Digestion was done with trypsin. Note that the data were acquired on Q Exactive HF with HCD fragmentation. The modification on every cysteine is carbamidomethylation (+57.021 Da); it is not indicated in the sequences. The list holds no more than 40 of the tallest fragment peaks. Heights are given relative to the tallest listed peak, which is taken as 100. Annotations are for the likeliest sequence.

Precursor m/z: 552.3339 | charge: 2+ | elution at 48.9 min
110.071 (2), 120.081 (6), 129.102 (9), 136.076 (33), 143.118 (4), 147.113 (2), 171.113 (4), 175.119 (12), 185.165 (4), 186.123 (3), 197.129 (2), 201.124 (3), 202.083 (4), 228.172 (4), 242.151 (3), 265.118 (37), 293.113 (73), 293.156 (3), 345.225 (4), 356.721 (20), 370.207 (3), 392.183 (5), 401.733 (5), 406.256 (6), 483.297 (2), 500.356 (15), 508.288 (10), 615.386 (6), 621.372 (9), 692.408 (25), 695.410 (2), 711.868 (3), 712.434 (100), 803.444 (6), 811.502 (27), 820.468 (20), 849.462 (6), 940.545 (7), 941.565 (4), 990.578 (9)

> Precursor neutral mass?
Multiplying (m/z − 1.00728) by 2 gives a neutral mass of 1102.653 Da.

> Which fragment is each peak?
175.119  y1
345.225  y3
508.288  y4
621.372  y5
692.408  y6
820.468  y7
990.578  y9
171.113  b2
483.297  b5
803.444  y7-NH3
143.118  a2
370.207  internal GIQA
136.076  imm Y

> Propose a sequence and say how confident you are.
LGIQAIYGIR
Confidence: 99%
Other candidates: none in contention
Looks chimeric with: YEVPDVLIR (2+, m/z 552.31): b2 293.113, b3 392.183, y4 500.356, y5 615.386, y6 712.434, y7 811.502, y8 940.545